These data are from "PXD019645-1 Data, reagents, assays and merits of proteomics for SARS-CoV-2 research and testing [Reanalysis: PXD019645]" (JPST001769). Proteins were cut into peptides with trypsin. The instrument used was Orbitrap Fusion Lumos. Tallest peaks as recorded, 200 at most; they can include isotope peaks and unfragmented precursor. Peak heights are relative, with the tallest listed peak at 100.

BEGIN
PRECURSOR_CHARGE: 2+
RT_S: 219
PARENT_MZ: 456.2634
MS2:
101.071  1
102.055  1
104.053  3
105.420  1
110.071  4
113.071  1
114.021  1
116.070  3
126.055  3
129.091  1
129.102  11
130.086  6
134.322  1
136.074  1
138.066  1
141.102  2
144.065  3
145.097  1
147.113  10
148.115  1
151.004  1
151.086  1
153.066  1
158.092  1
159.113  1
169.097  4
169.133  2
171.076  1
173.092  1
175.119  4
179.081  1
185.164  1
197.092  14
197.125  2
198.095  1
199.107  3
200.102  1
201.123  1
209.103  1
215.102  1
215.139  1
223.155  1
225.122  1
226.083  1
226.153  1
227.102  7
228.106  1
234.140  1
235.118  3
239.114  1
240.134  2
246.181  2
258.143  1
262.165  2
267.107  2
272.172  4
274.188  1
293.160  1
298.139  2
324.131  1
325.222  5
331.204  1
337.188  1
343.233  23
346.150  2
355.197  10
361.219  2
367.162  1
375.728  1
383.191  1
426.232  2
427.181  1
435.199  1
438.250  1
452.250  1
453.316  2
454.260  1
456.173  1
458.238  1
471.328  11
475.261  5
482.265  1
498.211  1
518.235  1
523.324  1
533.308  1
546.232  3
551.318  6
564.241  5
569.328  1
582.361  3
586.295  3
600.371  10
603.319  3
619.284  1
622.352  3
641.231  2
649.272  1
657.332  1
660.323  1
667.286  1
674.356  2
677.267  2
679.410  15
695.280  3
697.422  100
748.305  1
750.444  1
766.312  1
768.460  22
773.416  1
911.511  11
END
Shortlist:
#1 [+42.0106]-TAPEKPVK (99%)
PTMs: acetylation on the N-terminus | Molecular formula: C41H70N10O13 | Mass error: -0.1 ppm | Cleavages seen: 7 of 7 | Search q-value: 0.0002 | Measured neutral mass: 910.512 Da | Order not shown by the fragments: none
Peak labels: y1+ (147.11) | y2+ (246.18) | y3+ (343.23) | y4+ (471.33) | y5+ (600.37) | y6+ (697.42) | y7+ (768.46) | b1+ (144.07) | b2+ (215.10) | y1-H2O+ (129.10) | y1-NH3+ (130.09) | y3-H2O+ (325.22) | y4-H2O+ (453.32) | y5-H2O+ (582.36) | y6-H2O+ (679.41) | y7-H2O+ (750.44) | y7-H2O++ (375.73) | b2-H2O+ (197.09) | a1+ (116.07) | AP-CO internal (141.10) | AP internal (169.10) | PE-CO internal (199.11) | KP internal (226.15) | PE internal (227.10) | EK-H2O internal (240.13) | EK internal (258.14) | APE internal (298.14) | PEK-H2O internal (337.19) | PEK internal (355.20) | APEK internal (426.23) | PEKP internal (452.25) | PEKPV internal (551.32) | E immonium (102.06) | y1+ iso1 (148.12) | b2-H2O+ iso1 (198.10) | PE internal iso1 (228.11)